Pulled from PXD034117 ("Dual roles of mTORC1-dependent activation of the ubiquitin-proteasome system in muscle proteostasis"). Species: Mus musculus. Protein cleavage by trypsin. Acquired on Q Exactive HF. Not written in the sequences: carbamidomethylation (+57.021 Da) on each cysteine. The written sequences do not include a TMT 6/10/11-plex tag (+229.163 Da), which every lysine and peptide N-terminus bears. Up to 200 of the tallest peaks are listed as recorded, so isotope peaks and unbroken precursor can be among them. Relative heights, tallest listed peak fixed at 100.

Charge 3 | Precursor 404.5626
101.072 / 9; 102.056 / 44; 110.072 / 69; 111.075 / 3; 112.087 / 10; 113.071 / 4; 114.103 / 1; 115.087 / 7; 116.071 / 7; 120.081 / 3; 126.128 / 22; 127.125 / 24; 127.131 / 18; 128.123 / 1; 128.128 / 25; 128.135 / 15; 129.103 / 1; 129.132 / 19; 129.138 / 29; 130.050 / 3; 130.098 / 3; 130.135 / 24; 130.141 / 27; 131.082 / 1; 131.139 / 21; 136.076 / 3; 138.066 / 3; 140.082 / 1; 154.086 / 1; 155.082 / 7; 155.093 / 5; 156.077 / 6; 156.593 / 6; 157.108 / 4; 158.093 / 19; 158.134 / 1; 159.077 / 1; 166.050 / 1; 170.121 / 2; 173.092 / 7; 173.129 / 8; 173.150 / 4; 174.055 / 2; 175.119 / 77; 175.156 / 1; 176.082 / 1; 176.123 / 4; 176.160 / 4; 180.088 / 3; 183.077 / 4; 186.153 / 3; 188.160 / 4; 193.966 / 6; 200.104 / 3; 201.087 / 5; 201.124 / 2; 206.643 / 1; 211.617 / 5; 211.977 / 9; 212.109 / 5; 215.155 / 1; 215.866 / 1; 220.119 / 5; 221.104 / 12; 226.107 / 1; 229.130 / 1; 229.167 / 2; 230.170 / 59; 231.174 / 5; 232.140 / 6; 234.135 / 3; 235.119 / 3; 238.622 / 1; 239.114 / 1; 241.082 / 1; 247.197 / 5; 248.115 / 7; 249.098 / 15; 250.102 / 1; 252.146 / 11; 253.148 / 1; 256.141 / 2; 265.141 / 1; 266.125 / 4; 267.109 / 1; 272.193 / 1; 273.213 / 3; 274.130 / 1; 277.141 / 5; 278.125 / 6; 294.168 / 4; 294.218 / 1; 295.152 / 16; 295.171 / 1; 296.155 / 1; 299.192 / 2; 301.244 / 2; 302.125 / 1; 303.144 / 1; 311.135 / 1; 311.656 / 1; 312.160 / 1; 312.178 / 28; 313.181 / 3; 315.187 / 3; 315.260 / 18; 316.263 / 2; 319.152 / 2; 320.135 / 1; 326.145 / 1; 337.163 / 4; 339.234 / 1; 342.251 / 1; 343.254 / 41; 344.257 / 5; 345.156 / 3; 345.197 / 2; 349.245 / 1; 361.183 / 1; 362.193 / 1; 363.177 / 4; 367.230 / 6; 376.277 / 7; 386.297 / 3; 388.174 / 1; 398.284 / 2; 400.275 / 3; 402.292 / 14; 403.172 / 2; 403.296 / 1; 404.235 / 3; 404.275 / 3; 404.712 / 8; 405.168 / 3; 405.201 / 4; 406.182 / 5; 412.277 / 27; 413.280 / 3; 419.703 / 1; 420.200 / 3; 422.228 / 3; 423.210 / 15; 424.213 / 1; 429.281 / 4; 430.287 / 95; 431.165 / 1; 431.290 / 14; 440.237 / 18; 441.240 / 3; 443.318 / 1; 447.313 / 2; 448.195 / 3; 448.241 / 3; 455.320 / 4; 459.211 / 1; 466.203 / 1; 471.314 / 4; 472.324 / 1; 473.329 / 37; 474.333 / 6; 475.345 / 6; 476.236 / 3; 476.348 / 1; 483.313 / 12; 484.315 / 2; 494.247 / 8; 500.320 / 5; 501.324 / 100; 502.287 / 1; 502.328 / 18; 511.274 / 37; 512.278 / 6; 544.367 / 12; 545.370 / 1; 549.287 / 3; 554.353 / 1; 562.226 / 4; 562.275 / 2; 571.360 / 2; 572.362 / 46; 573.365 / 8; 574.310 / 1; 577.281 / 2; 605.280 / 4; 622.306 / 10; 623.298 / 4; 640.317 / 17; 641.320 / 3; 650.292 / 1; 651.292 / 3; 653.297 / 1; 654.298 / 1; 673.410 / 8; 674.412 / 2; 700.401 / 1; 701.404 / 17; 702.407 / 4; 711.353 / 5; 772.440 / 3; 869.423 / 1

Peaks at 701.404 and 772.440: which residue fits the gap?
Observed 71.036, residue mass 71.037, matched to alanine (A).

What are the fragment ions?
175.119 y1, 312.178 y2, 156.593 y2++, 440.237 y3, 511.274 y4, 256.141 y4++, 640.317 y5, 711.353 y6, 869.423 y8, 343.254 b1, 430.287 b2, 501.324 b3, 572.362 b4, 701.404 b5, 772.440 b6, 157.108 y1-H2O, 158.093 y1-NH3, 294.168 y2-H2O, 295.152 y2-NH3, 422.228 y3-H2O, 423.210 y3-NH3, 212.109 y3-NH3++, 494.247 y4-NH3, 622.306 y5-H2O, 311.656 y5-H2O++, 412.277 b2-H2O, 483.313 b3-H2O, 554.353 b4-H2O, 315.260 a1, 402.292 a2, 473.329 a3, 544.367 a4, 673.410 a5, 131.082 SA-CO internal, 159.077 SA internal, 173.092 AE-CO internal, 183.077 AE-H2O internal, 200.104 AQ internal, 201.087 AE internal, 266.125 QH internal, 337.163 AQH internal, 466.203 EAQH internal, 101.072 Imm-Q, 102.056 Imm-E, 110.072 Imm-H, 112.087 Imm-R-NH3, 230.170 cleaved tag, 126.128 reporter, 127.125 reporter, 127.131 reporter, 128.123 reporter, 128.128 reporter, 128.135 reporter, 129.132 reporter, 129.138 reporter, 130.135 reporter, 130.141 reporter, 131.139 reporter, 111.075 Imm-H iso1, 176.123 y1 iso1, 231.174 cleaved tag iso1, 295.171 y2-H2O iso1, 296.155 y2-NH3 iso1, 313.181 y2 iso1, 316.263 a1 iso1, 344.257 b1 iso1, 403.296 a2 iso1, 413.280 b2-H2O iso1, 424.213 y3-NH3 iso1, 431.290 b2 iso1, 441.240 y3 iso1, 474.333 a3 iso1, 484.315 b3-H2O iso1, 502.328 b3 iso1, 512.278 y4 iso1, 545.370 a4 iso1, 573.365 b4 iso1, 641.320 y5 iso1, 674.412 a5 iso1, 702.407 b5 iso1

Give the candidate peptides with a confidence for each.
LSAAEAQHR, 99%

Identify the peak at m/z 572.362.
The ion b4 gives the peak at m/z 572.362; it corresponds to the first 4 residues (LSAA), charge 1+.

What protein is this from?
Complement component C1q receptor (Cd93, O89103), residues 43 to 51.

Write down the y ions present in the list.
y1, y2, y3, y4, y5, y6 and y8.